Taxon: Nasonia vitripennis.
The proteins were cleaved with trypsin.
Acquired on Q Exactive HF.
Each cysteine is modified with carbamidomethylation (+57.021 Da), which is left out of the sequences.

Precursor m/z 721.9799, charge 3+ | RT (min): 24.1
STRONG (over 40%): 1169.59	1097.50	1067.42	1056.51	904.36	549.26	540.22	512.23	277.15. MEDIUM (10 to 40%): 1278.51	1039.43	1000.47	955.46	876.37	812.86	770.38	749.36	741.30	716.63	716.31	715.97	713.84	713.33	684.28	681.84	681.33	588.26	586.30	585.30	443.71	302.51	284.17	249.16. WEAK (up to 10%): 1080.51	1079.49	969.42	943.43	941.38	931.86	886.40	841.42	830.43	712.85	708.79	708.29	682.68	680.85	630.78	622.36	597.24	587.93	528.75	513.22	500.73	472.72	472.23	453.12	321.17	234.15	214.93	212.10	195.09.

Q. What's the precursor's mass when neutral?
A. Applying (m/z − 1.00728) × 3 yields 2162.918 Da.

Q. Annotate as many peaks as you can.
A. 284.17 y2 +HK, 586.30 y5 +SQS, 749.36 y6 +Y, 443.71 y7 2+ +H, 943.43 y8 +G, 472.23 y8 2+, 1000.47 y9 +G, 500.73 y9 2+, 1097.50 y10 +P, 549.26 y10 2+, 630.78 y11 2+ +Y, 812.86 y15 2+, 540.22 b5, 597.24 b6 +G, 684.28 b7 +S, 741.30 b8 +G, 904.36 b9 +Y, 1067.42 b10 +Y, 1278.51 b13 +PGG, 708.29 b14 2+ +H, 1079.49 y10-H2O, 1080.51 y10-NH3, 931.86 b18-H2O 2+, 212.10 a3, 512.23 a5, 876.37 a9, 1039.43 a10, 715.97 precursor-H2O 3+, 716.31 precursor-NH3 3+, 195.09 internal-HG, 708.79 b14 2+ iso1

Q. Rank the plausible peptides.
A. (pyro)-QGAYHGSGYYPGGHYSQSHK [0.99]